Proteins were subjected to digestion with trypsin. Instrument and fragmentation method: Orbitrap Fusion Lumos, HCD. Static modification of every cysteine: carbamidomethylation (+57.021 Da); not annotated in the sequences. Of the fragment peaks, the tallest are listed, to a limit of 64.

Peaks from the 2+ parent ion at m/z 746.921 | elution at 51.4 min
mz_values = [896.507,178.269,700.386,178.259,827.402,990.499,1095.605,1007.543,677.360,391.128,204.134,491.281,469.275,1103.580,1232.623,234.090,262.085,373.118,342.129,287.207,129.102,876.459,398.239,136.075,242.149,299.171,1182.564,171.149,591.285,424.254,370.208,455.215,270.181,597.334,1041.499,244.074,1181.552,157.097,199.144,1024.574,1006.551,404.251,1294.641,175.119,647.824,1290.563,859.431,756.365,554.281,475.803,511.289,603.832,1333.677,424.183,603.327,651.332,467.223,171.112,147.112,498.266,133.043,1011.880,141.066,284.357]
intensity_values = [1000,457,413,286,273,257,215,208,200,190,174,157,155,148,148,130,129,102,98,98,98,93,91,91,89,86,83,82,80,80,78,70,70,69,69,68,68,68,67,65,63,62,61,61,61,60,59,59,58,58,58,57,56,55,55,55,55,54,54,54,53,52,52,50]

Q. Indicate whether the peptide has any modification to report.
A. Negative.

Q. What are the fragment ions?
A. 147.11 [y(1) +K], 603.33 [y(5)], 700.39 [y(6) +P], 896.51 [y(8) +PV], 1024.57 [y(9) +Q], 1095.61 [y(10) +A], 157.10 [b(2) +VG], 270.18 [b(3) +L], 398.24 [b(4) +Q], 469.28 [b(5) +A], 597.33 [b(6) +Q], 1006.55 [y(9)-H2O], 1007.54 [y(9)-NH3], 677.36 [b(7)-NH3], 129.10 [a(2)], 299.17 [GLQ internal], 342.13 [PDE internal], 370.21 [GLQA internal], 455.22 [PDEI internal], 554.28 [PDEIV internal], 651.33 [PVPDEI internal]

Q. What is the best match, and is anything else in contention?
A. VGLQAQPVPDEIVK (confidence 99%)
Looks chimeric with: CTELNQAWSSLGK, 2+, precursor 747.35. Ions: 204.13 [y(2)], 262.09 [b(2)], 391.13 [b(3)], 404.25 [y(4)], 491.28 [y(5)], 876.46 [y(8)], 990.50 [y(9)], 1103.58 [y(10)], 1232.62 [y(11)], 1333.68 [y(12)]